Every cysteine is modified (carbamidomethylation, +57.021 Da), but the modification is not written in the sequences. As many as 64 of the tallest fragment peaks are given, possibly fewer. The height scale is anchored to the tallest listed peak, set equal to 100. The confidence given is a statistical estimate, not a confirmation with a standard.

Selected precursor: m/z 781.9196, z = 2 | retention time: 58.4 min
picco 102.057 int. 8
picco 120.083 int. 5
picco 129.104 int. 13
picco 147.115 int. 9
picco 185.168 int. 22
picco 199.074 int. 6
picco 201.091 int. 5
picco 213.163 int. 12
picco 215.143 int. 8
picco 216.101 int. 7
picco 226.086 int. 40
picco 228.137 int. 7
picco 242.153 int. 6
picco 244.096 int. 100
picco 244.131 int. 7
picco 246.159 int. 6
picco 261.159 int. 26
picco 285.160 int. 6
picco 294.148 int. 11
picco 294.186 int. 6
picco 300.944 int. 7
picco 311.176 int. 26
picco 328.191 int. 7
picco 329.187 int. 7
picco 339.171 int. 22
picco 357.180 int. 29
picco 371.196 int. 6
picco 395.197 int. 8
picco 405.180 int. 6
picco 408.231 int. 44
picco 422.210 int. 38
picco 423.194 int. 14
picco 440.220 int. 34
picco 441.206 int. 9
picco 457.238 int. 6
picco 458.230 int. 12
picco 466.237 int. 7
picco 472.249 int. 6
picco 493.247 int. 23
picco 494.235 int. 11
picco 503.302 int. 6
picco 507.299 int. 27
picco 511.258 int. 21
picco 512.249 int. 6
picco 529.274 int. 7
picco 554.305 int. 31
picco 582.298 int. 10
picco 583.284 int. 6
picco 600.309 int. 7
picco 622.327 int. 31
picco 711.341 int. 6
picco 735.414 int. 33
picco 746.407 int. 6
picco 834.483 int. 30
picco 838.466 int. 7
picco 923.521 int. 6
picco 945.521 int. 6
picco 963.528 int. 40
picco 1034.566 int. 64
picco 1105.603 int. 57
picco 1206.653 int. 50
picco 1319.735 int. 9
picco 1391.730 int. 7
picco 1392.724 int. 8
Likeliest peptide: ENLTAAEVIDVFNK
Chance of being right: 99%
PTMs: none
Molecular formula: C69H111N17O24
Error: +16.5 ppm
Share of listed intensity explained: 76%
Bond coverage: 12 of 13
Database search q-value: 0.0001
Interpreted peaks: y1 at 147.12; y2 at 261.16; y3 at 408.23; y4 at 507.30; y5 at 622.33; y6 at 735.41; y7 at 834.48; y8 at 963.53; y9 at 1034.57; y10 at 1105.60; y11 at 1206.65; y12 at 1319.74; b2 at 244.10; b3 at 357.18; b4 at 458.23; b5 at 529.27; b6 at 600.31; y1-H2O at 129.10; y2-NH3 at 244.13; y8-H2O at 945.52; b2-H2O at 226.09; b3-H2O at 339.17; b4-H2O at 440.22; b4-NH3 at 441.21; b5-H2O at 511.26; b6-H2O at 582.30; b6-NH3 at 583.28; b7-H2O at 711.34; a1 at 102.06; a2 at 216.10; a3 at 329.19; internal-VI-CO at 185.17; internal-AE at 201.09; internal-VI at 213.16; internal-LT at 215.14; internal-NL at 228.14; internal-VID at 328.19; internal-AAEV at 371.20; internal-EVID at 457.24; imm(F) at 120.08

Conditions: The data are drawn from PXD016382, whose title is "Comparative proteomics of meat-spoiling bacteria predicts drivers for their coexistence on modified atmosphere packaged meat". Sample conditions: material: bacterial cells; medium: meat simulation medium; time: exponential growth phase. Enzymatic digestion was performed using trypsin. Tandem mass spectra were obtained on Q Exactive HF-X by means of HCD fragmentation.